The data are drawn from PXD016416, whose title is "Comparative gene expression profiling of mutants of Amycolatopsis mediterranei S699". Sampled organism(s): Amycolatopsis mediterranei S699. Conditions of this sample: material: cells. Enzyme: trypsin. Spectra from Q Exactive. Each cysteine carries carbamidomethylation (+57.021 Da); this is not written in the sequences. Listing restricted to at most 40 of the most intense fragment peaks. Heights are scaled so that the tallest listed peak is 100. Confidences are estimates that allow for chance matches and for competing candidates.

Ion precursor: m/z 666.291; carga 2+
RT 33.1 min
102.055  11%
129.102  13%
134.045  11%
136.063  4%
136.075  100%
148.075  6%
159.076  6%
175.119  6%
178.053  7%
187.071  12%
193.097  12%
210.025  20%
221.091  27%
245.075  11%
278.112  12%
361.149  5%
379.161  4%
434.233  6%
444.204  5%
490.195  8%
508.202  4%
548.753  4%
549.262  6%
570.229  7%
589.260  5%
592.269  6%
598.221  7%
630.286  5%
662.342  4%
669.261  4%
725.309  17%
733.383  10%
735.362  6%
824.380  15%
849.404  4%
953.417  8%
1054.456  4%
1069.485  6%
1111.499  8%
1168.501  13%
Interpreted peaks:
134.045 y1
725.309 y6
824.380 y7
953.417 y8
1054.456 y9
1111.499 y10
1168.501 y11
221.091 b2
278.112 b3
379.161 b4
508.202 b5
735.362 b7
1069.485 b10
245.075 y2-H2O
361.149 b4-H2O
490.195 b5-H2O
589.260 b6-H2O
193.097 a2
159.076 internal GT
187.071 internal GE
102.055 immonium E
136.075 immonium Y
Peptide: YGGTEVKYNGED
Estimated confidence: 99%
Elemental formula: C57H82N14O23
Share of listed intensity explained: 71%
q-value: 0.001
Cleavage: one end was not made by the enzyme
Residues the ladder does not order: Y8-G10